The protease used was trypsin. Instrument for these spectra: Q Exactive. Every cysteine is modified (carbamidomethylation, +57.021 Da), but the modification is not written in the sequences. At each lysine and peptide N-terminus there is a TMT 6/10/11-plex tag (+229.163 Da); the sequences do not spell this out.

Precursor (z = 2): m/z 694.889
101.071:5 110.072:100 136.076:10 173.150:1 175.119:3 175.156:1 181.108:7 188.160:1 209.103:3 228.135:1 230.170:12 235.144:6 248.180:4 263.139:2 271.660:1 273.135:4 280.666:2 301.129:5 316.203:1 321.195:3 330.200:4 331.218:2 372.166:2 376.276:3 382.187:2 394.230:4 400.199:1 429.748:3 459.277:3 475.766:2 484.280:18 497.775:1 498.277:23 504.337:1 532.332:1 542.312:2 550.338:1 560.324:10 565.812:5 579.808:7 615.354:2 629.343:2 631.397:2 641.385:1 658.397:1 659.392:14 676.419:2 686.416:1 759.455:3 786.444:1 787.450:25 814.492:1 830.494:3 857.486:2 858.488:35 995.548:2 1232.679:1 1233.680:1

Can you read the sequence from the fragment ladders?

At charge 2+, a precursor m/z of 694.889 gives a neutral mass of 1387.763 Da.

The b ions, taken from the N-terminus, build up from a proton (1.007):
b1 331.218: +330.211 = T with the terminal +229.16
b2 459.277: +128.059 = Q
b3 560.324: +101.047 = T
b4 659.392: +99.068 = V
b5 787.450: +128.058 = Q
b6 858.488: +71.038 = A
b7 995.548: +137.060 = H
Delta mass, final b ion to full peptide (MH+ minus water): 375.21 = residues not identified by this step

That gives TQTVQAH<375.21>; these steps do not settle the rest.

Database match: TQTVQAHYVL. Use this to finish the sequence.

- YVL: calculated 375.216, observed 375.21
Calculated mass 1387.766 Da; observed 1387.763 Da.

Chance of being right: 99%
Ion assignments:
ion	m/z
immonium Q	101.071
immonium H	110.072
immonium Y	136.076
internal AH-CO	181.108
internal AH	209.103
internal VQ	228.135
whole tag	230.170
internal YV-CO	235.144
internal YV	263.139
internal HY-CO	273.135
internal HY	301.129
b1	331.218
internal AHY	372.166
y3	394.230
internal HYV	400.199
b2	459.277
b7++	498.277
a3	532.332
b3-H2O	542.312
b3	560.324
b8++	579.808
b9++	629.343
a4	631.397
b4-H2O	641.385
b4	659.392
a5	759.455
b5	787.450
a6	830.494
b6	858.488
b7	995.548